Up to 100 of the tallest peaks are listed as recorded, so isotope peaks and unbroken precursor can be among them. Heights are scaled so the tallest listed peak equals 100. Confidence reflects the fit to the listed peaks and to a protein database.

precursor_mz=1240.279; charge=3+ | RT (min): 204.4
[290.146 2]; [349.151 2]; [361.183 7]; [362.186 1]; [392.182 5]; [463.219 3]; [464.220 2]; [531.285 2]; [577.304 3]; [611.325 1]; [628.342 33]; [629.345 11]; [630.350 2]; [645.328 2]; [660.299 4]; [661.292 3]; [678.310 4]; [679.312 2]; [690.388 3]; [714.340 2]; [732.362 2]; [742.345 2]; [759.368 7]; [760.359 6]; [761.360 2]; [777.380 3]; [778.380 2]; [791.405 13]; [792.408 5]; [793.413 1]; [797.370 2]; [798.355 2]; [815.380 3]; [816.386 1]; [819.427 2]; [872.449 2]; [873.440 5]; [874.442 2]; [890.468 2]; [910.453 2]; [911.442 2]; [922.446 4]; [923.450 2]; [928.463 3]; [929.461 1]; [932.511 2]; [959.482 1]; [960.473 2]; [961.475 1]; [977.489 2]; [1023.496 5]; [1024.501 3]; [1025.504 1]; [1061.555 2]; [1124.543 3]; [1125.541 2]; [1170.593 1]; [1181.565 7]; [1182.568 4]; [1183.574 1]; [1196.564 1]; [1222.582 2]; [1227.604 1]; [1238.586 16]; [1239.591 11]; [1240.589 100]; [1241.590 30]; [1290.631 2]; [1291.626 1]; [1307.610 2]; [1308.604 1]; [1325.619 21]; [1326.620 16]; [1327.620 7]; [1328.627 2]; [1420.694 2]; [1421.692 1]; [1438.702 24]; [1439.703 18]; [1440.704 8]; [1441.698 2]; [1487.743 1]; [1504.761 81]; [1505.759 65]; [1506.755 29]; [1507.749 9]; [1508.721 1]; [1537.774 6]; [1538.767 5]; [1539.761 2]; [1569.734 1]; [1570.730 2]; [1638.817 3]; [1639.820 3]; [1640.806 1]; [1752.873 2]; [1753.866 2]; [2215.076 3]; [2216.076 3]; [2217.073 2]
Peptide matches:
- [+43.0058]-NSIMKC[+57.0215]DVDIRKDLYANTVLSGGTTMYPGIADR selected as M+1 [0.85]
Modified residues: carbamylation on the N-terminus and carbamidomethylation on C6
Molecular formula: C157H257N45O53S3
Intensity explained: 40%
Bonds covered: 16 of 32
Precursor neutral mass: 3717.815 Da (M+1 peak)
Stretches of unproven order: N1-K12, D13-A16, G29-I30, D32-R33
Ion assignments:
ion	m/z
y2	290.146
int YAN	349.151
y3	361.183
y3 isotope	362.186
int DLY	392.182
int DLYA	463.219
y5	531.285
y6	628.342
y6 isotope	629.345
y6 2nd isotope	630.350
y7	791.405
y7 isotope	792.408
y7 2nd isotope	793.413
y8	922.446
y8 isotope	923.450
y9	1023.496
y9 isotope	1024.501
y9 2nd isotope	1025.504
y10	1124.543
y10 isotope	1125.541
y11	1181.565
y11 isotope	1182.568
y11 2nd isotope	1183.574
y12	1238.586
y12 isotope	1239.591
y13-H2O	1307.610
y13-H2O isotope	1308.604
y13	1325.619
y13 isotope	1326.620
y13 2nd isotope	1327.620
y13 3rd isotope	1328.627
y14-H2O	1420.694
y14-H2O isotope	1421.692
y14	1438.702
y14 isotope	1439.703
y14 2nd isotope	1440.704
y14 3rd isotope	1441.698
y15	1537.774
y15 isotope	1538.767
y15 2nd isotope	1539.761
y16	1638.817
y16 isotope	1639.820
y17	1752.873
y17 isotope	1753.866
y21	2215.076
y21 isotope	2216.076
y21 2nd isotope	2217.073

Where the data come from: The sample was prepared from Homo sapiens. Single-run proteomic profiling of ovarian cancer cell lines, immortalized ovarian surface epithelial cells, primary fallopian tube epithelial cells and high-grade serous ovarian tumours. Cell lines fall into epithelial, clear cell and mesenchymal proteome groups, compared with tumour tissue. Recorded for this sample: material: high-grade serous ovarian tumour tissue; clinical group: high-grade serous ovarian cancer. The method of fragmentation was HCD.